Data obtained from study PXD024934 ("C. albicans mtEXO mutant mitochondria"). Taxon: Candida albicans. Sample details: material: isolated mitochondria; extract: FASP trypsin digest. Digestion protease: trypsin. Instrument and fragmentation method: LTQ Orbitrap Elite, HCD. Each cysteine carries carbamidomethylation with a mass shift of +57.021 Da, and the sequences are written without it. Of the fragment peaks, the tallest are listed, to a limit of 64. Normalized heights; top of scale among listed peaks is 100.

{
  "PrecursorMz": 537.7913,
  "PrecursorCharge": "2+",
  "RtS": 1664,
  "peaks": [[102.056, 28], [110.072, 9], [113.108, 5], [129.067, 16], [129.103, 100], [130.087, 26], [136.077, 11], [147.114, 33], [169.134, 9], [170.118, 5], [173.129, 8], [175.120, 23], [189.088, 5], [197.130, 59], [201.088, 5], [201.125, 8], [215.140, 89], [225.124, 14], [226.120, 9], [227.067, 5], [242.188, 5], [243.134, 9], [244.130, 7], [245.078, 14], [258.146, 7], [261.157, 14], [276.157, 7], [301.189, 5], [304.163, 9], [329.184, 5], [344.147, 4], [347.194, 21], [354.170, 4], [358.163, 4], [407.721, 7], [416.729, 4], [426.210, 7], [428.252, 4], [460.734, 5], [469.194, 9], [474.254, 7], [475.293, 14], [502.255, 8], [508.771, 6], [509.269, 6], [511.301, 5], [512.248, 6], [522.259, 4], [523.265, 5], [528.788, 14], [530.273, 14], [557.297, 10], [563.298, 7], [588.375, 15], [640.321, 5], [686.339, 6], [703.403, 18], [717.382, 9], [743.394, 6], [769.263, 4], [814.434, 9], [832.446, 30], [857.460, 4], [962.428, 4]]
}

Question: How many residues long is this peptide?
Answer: 9 amino acid residues.

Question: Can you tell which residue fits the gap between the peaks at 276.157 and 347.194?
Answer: They sit 71.037 apart, and that matches alanine (A) (residue mass 71.037).

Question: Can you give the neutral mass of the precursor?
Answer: 1073.568 Da, where the mass equals 2 times (m/z − 1.00728).

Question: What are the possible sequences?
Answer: EIEDLKAEK
Estimated confidence: 99%

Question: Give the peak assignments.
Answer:
y1: 147.114
y2: 276.157
y3: 347.194
y4: 475.293
y5: 588.375
y6: 703.403
y7: 832.446
y7 2+: 416.729
b2: 243.134
y1-H2O: 129.103
y1-NH3: 130.087
y2-H2O: 258.146
y3-H2O: 329.184
y7-H2O: 814.434
y7-H2O 2+: 407.721
b2-H2O: 225.124
b3-H2O: 354.170
b4-H2O: 469.194
a1: 102.056
a2: 215.140
precursor-H2O 2+: 528.788
internal-AE: 201.088
internal-ED-H2O: 227.067
internal-LK: 242.188
internal-ED: 245.078
internal-IED: 358.163
internal-DLKA: 428.252

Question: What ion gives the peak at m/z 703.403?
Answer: The peak at m/z 703.403 comes from y6, that is, the last 6 residues (DLKAEK), charge 1+.

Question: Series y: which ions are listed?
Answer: y1, y2, y3, y4, y5, y6 and y7.